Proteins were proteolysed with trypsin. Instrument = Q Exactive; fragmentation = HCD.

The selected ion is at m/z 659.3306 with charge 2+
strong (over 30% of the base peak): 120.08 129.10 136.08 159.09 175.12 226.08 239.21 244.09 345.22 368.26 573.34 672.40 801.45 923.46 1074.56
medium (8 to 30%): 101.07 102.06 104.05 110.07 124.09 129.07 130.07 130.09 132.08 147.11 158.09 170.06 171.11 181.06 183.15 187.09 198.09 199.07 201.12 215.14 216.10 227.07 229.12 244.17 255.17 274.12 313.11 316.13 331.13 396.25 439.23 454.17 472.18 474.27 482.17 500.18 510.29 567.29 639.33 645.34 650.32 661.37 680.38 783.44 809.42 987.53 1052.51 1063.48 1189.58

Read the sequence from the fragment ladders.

In neutral form, the 2+ precursor at m/z 659.3306 has a mass of 1316.647 Da.

In the y series, reading runs from the C-terminus and begins at water plus a proton (19.018):
y1 175.12: +156.10 = R
y3 345.22: +170.10 = a gap (could be A + V, or G + L/I, in either order)
y4 474.27: +129.05 = E
y5 573.34: +99.07 = V
y6 672.40: +99.06 = V
y7 801.45: +129.05 = E
y8 987.53: +186.08 = W
y9 1074.56: +87.03 = S
y10 1189.58: +115.02 = D
MH+ exceeds the last y ion by 128.07, corresponding to Q

From the N-terminus, the b series, with one proton (1.007) as its origin:
b2 244.09: +243.08 = a gap (could be D + Q, or E + N, or G + W, in either order)
b3 331.13: +87.04 = S

Partial sequence: QDSWEVVE<gap 170.10>R.

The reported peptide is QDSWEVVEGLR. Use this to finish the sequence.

GL weighs 170.106, for the gap of 170.10.
Peptide mass: 1316.636 Da (calculated).

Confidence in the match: 0.99
Identified fragments: {"a1": 101.07, "imm(E)": 102.06, "y1-NH3": 158.09, "imm(W)": 159.09, "internal GL": 171.11, "y1": 175.12, "internal EV-CO": 201.12, "a2": 216.10, "b2-H2O": 226.08, "b2-NH3": 227.07, "internal EV": 229.12, "b2": 244.09, "internal SW": 274.12, "b3-H2O": 313.11, "internal WE": 316.13, "b3": 331.13, "y3": 345.22, "y4": 474.27, "b4-NH3": 500.18, "y5": 573.34, "precursor-H2O(2+)": 650.32, "y6": 672.40, "y7-H2O": 783.44, "y7": 801.45, "y8": 987.53, "y9": 1074.56, "y10": 1189.58}